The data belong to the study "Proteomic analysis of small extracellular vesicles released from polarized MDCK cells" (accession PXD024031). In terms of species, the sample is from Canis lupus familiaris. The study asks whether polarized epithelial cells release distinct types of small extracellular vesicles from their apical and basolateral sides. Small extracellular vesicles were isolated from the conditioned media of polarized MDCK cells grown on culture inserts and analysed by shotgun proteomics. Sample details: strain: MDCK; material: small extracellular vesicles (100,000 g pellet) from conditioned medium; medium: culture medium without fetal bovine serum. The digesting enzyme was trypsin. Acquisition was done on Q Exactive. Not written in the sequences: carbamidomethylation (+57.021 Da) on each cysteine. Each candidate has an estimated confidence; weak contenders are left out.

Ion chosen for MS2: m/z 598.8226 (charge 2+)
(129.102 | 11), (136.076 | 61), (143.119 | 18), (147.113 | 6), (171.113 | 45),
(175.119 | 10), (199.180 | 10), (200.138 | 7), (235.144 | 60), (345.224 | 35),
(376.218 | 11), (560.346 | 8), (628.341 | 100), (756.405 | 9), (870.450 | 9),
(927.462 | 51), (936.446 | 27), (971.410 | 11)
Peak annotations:
175.12  y1
345.22  y3
628.34  y6
756.41  y7
870.45  y8
927.46  y9
171.11  b2
143.12  a2
What it could be:
#1 VAVGNQPADIGR: 99%
Mods: none | Calculated monoisotopic mass: 1195.6309 Da | Mass error: -0.2 ppm | Share of listed intensity explained: 57% | Source protein: Interferon-induced GTP-binding protein Mx1 (MX1, Q9N0Y3) | Species: Canis lupus | Precursor neutral mass: 1195.631 Da | Order not fixed by the main ion series: V1-A2, P7-D9, I10-G11